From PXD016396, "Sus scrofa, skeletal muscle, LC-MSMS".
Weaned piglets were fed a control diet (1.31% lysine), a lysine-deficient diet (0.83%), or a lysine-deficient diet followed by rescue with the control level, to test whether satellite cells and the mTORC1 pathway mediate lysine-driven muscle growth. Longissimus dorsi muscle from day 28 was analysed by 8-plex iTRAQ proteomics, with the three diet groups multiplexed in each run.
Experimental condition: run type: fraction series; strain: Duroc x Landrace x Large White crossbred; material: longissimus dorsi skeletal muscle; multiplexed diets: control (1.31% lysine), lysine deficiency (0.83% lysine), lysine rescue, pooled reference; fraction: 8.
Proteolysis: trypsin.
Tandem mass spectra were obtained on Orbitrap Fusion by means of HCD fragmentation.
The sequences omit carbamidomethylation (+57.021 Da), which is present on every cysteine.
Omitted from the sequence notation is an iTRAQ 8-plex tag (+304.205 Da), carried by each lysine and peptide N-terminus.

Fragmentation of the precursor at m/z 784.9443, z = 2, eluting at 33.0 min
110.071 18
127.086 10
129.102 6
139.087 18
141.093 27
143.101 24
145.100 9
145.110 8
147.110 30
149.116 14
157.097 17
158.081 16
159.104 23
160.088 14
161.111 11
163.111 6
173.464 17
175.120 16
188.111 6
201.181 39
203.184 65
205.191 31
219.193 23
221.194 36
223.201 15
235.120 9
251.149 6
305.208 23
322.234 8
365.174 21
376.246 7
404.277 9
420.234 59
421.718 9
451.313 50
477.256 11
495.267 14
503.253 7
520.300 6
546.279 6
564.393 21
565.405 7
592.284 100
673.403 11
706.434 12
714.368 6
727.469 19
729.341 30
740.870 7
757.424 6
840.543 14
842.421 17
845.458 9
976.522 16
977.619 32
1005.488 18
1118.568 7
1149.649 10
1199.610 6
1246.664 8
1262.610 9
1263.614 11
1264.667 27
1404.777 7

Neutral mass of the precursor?
(m/z − 1.00728) × 2 = 1567.874 Da.

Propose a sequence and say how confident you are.
DGN(+0.98)HLYLK 99%

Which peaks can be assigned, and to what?
110.071 immonium H; 305.208 tag ion; 365.174 b4(2+); 420.234 b1; 421.718 b5(2+); 451.313 y1; 477.256 b2; 503.253 b6(2+); 564.393 y2; 592.284 b3; 727.469 y3; 729.341 b4; 840.543 y4; 842.421 b5; 977.619 y5; 1005.488 b6; 1118.568 b7; 1149.649 y7

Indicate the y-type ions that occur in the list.
y1, y2, y3, y4, y5 and y7.

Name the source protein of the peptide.
Titin (A0A480SN35), residues 6133 to 6140 (not unique: other genes encoding it, 18).

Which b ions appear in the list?
b1, b2, b3, b4, b5, b6 and b7.

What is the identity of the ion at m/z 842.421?
m/z 842.421 is assigned as b5, that is, the first 5 residues (DGNHL), charge 1+.